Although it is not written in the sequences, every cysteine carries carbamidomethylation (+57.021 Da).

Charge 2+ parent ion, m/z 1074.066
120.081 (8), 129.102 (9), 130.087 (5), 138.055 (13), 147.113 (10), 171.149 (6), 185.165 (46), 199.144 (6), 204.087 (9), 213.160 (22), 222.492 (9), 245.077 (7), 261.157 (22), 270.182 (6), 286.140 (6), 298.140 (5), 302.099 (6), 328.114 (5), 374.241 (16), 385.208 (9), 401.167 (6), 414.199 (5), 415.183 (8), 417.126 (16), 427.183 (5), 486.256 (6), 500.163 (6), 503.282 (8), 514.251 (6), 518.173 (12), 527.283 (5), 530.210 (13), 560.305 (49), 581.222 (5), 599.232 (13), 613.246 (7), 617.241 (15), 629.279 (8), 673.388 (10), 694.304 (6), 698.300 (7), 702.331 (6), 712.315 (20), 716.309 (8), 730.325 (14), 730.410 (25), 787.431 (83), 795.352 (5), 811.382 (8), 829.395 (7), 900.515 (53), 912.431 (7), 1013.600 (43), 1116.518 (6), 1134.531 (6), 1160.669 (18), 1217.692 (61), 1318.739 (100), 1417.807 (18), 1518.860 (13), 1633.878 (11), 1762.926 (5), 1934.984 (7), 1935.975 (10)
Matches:
* VIGDEDTVTGFLLGGIGELNK, probability 99%
Calculated monoisotopic mass: 2146.1158 Da; Explained intensity: 83%; Bond coverage: 19 of 20; Source protein: V-type proton ATPase subunit F (ATP6V1F, Q16864); Position in protein: 10-30; Species: Homo sapiens; Order not shown by the fragments: V1-I2
Labelled peaks: 147.113 is y1 +K, 261.157 is y2 +N, 374.241 is y3 +L, 503.282 is y4 +E, 560.305 is y5 +G, 673.388 is y6 +I, 730.410 is y7 +G, 787.431 is y8 +G, 900.515 is y9 +L, 1013.600 is y10 +L, 1160.669 is y11 +F, 1217.692 is y12 +G, 1318.739 is y13 +T, 1417.807 is y14 +V, 1518.860 is y15 +T, 1633.878 is y16 +D, 1762.926 is y17 +E, 1934.984 is y19 +GD, 213.160 is b2 +VI, 270.182 is b3 +G, 385.208 is b4 +D, 514.251 is b5 +E, 629.279 is b6 +D, 730.325 is b7 +T, 829.395 is b8 +V, 1134.531 is b11 +TGF, 129.102 is y1-H2O, 130.087 is y1-NH3, 486.256 is y4-NH3, 712.315 is b7-H2O, 811.382 is b8-H2O, 912.431 is b9-H2O, 1116.518 is b11-H2O, 185.165 is a2, 702.331 is a7, 245.077 is internal DE, 286.140 is internal IGD, 302.099 is internal GDE, 414.199 is internal GELN, 415.183 is internal IGDE, 417.126 is internal GDED, 120.081 is imm(F), 1935.975 is y19 M+1

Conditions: Sample species: Homo sapiens. Sample details: material: kidney tissue; method: LC-MS/MS, Q Exactive HF. The data were collected using HCD fragmentation.